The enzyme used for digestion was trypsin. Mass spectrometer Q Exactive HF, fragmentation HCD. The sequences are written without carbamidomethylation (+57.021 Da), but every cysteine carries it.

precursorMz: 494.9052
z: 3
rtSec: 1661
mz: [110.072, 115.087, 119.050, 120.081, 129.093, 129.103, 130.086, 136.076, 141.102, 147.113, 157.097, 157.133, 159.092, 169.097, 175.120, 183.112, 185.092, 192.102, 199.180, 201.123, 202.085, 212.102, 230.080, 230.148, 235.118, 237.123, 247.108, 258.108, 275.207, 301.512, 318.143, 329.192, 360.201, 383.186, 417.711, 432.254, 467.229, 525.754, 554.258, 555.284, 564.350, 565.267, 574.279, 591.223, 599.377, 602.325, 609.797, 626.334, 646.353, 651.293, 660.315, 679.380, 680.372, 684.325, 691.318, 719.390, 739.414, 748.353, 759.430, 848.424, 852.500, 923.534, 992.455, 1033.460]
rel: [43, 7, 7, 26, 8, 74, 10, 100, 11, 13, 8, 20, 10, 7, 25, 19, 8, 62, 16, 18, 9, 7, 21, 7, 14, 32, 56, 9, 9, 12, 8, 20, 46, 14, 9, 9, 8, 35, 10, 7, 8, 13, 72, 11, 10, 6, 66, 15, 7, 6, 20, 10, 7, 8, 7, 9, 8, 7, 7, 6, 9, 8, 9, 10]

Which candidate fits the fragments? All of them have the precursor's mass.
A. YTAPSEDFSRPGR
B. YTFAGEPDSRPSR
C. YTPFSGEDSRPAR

Answer: A
Matched b and y fragment ions: 9 for A, 3 for B and 3 for C.

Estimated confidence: 0.99
Marked peaks: 120.08 is F immonium | 136.08 is Y immonium | 141.10 is int AP-CO | 157.10 is int PS-CO | 169.10 is int AP | 175.12 is y1 | 185.09 is int PS | 237.12 is a2 | 247.11 is b2-H2O | 318.14 is b3-H2O | 329.19 is y3 | 360.20 is y6++ | 383.19 is y10+++ | 417.71 is y7++ | 525.75 is y9++ | 565.27 is y10-H2O++ | 574.28 is y10++ | 609.80 is y11++ | 660.32 is y12++ | 719.39 is y6 | 1033.46 is y9-NH3